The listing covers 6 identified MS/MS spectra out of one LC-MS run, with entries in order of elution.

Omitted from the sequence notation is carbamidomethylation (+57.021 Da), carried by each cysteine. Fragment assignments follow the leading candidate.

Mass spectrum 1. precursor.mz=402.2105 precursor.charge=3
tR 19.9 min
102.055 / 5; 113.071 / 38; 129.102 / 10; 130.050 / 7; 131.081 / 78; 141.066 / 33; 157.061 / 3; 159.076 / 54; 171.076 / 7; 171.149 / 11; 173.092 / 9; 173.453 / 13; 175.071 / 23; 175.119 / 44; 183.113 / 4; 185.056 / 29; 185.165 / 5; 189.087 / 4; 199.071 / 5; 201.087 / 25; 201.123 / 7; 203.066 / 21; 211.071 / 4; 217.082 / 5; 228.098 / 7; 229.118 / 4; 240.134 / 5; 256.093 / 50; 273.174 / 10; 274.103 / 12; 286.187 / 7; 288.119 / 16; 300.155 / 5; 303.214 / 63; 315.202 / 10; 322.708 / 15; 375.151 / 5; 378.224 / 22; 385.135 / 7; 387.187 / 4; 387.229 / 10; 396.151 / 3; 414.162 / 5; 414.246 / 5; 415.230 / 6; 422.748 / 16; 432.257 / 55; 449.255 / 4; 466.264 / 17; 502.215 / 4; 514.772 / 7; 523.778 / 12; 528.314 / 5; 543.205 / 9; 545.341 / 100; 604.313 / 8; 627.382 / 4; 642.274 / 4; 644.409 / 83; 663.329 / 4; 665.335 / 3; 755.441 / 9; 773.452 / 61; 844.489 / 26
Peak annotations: 175.119: y(1), 303.214: y(2), 432.257: y(3), 545.341: y(4), 273.174: y(4)^2, 644.409: y(5), 322.708: y(5)^2, 773.452: y(6), 387.229: y(6)^2, 844.489: y(7), 422.748: y(7)^2, 466.264: y(8)^2, 523.778: y(9)^2, 159.076: b(2), 274.103: b(3), 286.187: y(2)-NH3, 414.246: y(3)-H2O, 415.230: y(3)-NH3, 528.314: y(4)-NH3, 627.382: y(5)-NH3, 755.441: y(6)-H2O, 378.224: y(6)-H2O^2, 514.772: y(9)-H2O^2, 141.066: b(2)-H2O, 256.093: b(3)-H2O, 414.162: b(5)-H2O, 543.205: b(6)-H2O, 642.274: b(7)-H2O, 131.081: a(2), 173.092: int(AE-CO), 175.071: int(DS-CO), 185.056: int(DS-H2O), 189.087: int(TD-CO), 199.071: int(TD-H2O), 201.087: int(AE), 201.123: int(EV-CO), 203.066: int(DS), 217.082: int(TD), 229.118: int(EV), 288.119: int(SAE), 300.155: int(AEV), 375.151: int(TDSA), 387.187: int(SAEV), 102.055: imm. E
Putative IDs:
1. GTDSAEVIEKR, probability 0.99

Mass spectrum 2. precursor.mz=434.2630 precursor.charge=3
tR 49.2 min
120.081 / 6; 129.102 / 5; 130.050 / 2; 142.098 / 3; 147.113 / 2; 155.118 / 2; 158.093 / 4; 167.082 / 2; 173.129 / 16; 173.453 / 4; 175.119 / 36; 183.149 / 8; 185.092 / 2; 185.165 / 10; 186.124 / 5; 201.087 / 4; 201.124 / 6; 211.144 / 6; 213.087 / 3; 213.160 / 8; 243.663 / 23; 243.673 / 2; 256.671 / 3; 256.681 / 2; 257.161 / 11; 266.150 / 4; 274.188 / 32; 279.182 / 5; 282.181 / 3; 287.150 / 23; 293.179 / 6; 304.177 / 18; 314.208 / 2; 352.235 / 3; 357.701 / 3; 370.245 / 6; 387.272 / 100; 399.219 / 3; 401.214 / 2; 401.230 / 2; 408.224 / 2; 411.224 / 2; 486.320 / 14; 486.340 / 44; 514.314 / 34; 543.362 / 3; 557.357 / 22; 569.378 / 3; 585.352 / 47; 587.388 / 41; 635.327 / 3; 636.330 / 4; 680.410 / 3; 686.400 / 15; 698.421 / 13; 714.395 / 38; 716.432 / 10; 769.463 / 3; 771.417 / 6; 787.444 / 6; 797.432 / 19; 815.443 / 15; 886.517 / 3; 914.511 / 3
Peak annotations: 175.119: y(1), 274.188: y(2), 387.272: y(3), 486.340: y(4), 243.673: y(4)^2, 587.388: y(5), 716.432: y(6), 304.177: b(2), 401.230: b(3), 514.314: b(4), 585.352: b(5), 293.179: b(5)^2, 714.395: b(6), 357.701: b(6)^2, 815.443: b(7), 408.224: b(7)^2, 914.511: b(8), 158.093: y(1)-NH3, 257.161: y(2)-NH3, 370.245: y(3)-NH3, 569.378: y(5)-H2O, 698.421: y(6)-H2O, 769.463: y(7)-H2O, 287.150: b(2)-NH3, 797.432: b(7)-H2O, 399.219: b(7)-H2O^2, 486.320: a(4), 557.357: a(5), 686.400: a(6), 787.444: a(7), 886.517: a(8), 173.129: int(TV-CO), 183.149: int(PL-CO), 185.165: int(VL-CO), 201.087: int(AE), 201.124: int(TV), 211.144: int(PL), 213.160: int(VL), 282.181: int(PLA), 314.208: int(TVL), 411.224: int(PLAE), 120.081: imm. F
Putative IDs:
1. FRPLAETVLVR, probability 0.99

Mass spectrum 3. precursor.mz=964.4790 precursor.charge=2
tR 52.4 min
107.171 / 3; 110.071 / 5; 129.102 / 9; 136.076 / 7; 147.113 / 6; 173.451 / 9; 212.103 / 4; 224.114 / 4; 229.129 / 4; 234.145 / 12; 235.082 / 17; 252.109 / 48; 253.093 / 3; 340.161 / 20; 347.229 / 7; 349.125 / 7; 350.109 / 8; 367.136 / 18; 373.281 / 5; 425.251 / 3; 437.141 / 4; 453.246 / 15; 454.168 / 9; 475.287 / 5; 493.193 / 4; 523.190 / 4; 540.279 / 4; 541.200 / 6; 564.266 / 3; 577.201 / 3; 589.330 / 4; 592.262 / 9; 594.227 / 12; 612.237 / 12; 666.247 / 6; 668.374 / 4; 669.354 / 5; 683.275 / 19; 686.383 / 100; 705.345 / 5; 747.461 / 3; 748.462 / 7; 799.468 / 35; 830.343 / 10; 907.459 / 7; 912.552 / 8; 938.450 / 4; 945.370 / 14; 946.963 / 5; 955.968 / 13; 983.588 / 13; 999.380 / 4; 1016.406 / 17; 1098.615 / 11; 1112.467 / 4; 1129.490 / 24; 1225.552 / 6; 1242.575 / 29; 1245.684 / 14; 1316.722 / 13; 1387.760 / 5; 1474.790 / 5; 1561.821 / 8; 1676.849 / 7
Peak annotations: 147.113: y(1), 234.145: y(2), 347.229: y(3), 475.287: y(4), 589.330: y(5), 686.383: y(6), 799.468: y(7), 912.552: y(8), 983.588: y(9), 1098.615: y(10), 1245.684: y(11), 1316.722: y(12), 1387.760: y(13), 1474.790: y(14), 1561.821: y(15), 1676.849: y(16), 907.459: y(17)^2, 252.109: b(2), 367.136: b(3), 454.168: b(4), 541.200: b(5), 612.237: b(6), 683.275: b(7), 830.343: b(8), 945.370: b(9), 1016.406: b(10), 1129.490: b(11), 1242.575: b(12), 129.102: y(1)-H2O, 668.374: y(6)-H2O, 669.354: y(6)-NH3, 235.082: b(2)-NH3, 349.125: b(3)-H2O, 350.109: b(3)-NH3, 437.141: b(4)-NH3, 523.190: b(5)-H2O, 594.227: b(6)-H2O, 666.247: b(7)-NH3, 999.380: b(10)-NH3, 1112.467: b(11)-NH3, 1225.552: b(12)-NH3, 224.114: a(2), 955.968: p-NH3^2, 212.103: int(PN), 253.093: int(HD), 340.161: int(PNQ), 453.246: int(LPNQ), 540.279: int(PNQIS), 110.071: imm. H
Putative IDs:
1. NHDSSAAFDAILPNQISK, probability 0.99

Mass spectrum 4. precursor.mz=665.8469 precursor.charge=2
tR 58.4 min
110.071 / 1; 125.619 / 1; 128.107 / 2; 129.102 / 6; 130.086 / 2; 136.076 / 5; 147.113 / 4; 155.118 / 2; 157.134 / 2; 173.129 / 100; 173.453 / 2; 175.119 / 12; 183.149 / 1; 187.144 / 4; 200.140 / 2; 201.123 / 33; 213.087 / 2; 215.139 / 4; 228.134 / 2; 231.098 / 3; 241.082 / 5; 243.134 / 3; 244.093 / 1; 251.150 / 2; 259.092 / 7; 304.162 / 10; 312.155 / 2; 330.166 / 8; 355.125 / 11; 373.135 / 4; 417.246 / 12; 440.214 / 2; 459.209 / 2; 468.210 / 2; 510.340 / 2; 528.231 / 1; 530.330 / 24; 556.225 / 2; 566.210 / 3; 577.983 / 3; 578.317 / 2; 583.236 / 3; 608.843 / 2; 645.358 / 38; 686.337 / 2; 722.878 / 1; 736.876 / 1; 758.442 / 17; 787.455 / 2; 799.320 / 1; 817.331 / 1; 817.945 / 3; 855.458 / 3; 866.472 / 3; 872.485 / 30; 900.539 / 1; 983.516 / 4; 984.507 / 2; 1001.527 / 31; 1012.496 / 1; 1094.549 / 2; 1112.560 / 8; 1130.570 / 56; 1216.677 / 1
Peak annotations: 175.119: y(1), 304.162: y(2), 417.246: y(3), 530.330: y(4), 645.358: y(5), 758.442: y(6), 872.485: y(7), 1001.527: y(8), 1130.570: y(9), 201.123: b(2), 330.166: b(3), 459.209: b(4), 686.337: b(6), 855.458: y(7)-NH3, 983.516: y(8)-H2O, 984.507: y(8)-NH3, 1112.560: y(9)-H2O, 312.155: b(3)-H2O, 556.225: b(5)-NH3, 173.129: a(2), 200.140: int(NL-CO), 215.139: int(IE-CO), 228.134: int(NL), 231.098: int(EE-CO), 241.082: int(EE-H2O), 243.134: int(IE), 244.093: int(EN), 259.092: int(EE), 355.125: int(EEN-H2O), 373.135: int(EEN)
Putative IDs:
1. SIEENLDLLER, probability 0.99

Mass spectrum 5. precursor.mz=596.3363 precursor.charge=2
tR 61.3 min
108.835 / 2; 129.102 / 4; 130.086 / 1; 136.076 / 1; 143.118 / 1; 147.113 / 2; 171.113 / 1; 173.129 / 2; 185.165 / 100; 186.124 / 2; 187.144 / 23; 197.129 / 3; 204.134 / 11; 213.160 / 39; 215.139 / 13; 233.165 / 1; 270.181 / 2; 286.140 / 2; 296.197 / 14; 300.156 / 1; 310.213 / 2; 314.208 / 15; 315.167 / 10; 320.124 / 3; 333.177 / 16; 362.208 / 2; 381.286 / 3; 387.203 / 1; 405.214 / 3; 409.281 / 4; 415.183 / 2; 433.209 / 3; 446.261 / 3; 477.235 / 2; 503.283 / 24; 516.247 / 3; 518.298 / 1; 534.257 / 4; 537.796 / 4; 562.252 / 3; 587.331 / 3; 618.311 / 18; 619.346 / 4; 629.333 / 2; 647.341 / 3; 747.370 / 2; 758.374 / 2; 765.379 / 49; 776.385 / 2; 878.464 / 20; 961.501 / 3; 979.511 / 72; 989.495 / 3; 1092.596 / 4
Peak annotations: 147.113: y(1), 204.134: y(2), 333.177: y(3), 446.261: y(4), 503.283: y(5), 618.311: y(6), 765.379: y(7), 878.464: y(8), 979.511: y(9), 1092.596: y(10), 213.160: b(2), 314.208: b(3), 129.102: y(1)-H2O, 130.086: y(1)-NH3, 186.124: y(2)-H2O, 315.167: y(3)-H2O, 747.370: y(7)-H2O, 961.501: y(9)-H2O, 537.796: y(10)-H2O^2, 296.197: b(3)-H2O, 409.281: b(4)-H2O, 185.165: a(2), 587.331: p-H2O^2, 143.118: int(GI-CO), 171.113: int(GI), 187.144: int(IT-CO), 197.129: int(IT-H2O), 215.139: int(IT), 286.140: int(DGI), 300.156: int(GIE), 320.124: int(FDG), 362.208: int(TLF), 415.183: int(DGIE), 433.209: int(LFDG), 477.235: int(TLFD)
Putative IDs:
1. VITLFDGIEGK, probability 0.99

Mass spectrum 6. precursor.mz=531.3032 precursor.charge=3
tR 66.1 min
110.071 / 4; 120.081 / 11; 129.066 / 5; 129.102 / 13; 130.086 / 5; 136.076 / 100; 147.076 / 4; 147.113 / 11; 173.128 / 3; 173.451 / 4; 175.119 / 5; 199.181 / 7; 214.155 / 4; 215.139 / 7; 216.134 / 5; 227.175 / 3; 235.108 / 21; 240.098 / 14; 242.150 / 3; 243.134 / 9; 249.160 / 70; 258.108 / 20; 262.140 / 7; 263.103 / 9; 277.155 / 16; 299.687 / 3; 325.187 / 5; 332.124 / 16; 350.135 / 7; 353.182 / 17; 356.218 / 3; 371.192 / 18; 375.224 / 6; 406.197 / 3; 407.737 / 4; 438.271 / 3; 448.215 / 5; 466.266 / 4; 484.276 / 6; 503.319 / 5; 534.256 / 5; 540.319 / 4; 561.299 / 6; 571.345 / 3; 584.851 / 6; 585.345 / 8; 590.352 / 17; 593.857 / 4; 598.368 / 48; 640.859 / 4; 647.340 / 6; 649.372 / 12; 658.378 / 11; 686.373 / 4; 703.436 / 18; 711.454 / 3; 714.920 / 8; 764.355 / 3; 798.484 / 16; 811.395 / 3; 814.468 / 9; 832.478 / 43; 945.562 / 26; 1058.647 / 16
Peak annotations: 147.113: y(1), 262.140: y(2), 375.224: y(3), 503.319: y(4), 590.352: y(5), 703.436: y(6), 832.478: y(7), 945.562: y(8), 1058.647: y(9), 593.857: y(10)^2, 658.378: y(11)^2, 714.920: y(12)^2, 277.155: b(2), 406.197: b(3), 534.256: b(4), 647.340: b(5), 129.102: y(1)-H2O, 130.086: y(1)-NH3, 814.468: y(7)-H2O, 407.737: y(7)-H2O^2, 584.851: y(10)-H2O^2, 585.345: y(10)-NH3^2, 649.372: y(11)-H2O^2, 249.160: a(2), 199.181: int(LI-CO), 214.155: int(QL-CO), 215.139: int(LE-CO), 216.134: int(SK), 227.175: int(LI), 240.098: int(EQ-H2O), 242.150: int(QL), 243.134: int(LE), 258.108: int(EQ), 353.182: int(LEQ-H2O), 356.218: int(LIE), 371.192: int(LEQ), 484.276: int(LEQL), 136.076: imm. Y
Putative IDs:
1. YLEQLIELSKLDK, probability 0.99
Probable co-eluting peptide: DFSIPNVLR, 2+, precursor 530.79. Ions: 175.119: y(1), 263.103: b(2), 350.135: b(3), 598.368: y(5), 711.454: y(6), 798.484: y(7)

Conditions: The study covers Sulfurospirillum multivorans and Sulfurospirillum cavolei NBRC 109482. The sample was digested using trypsin. Tandem mass spectra were obtained on Orbitrap Fusion by means of HCD fragmentation.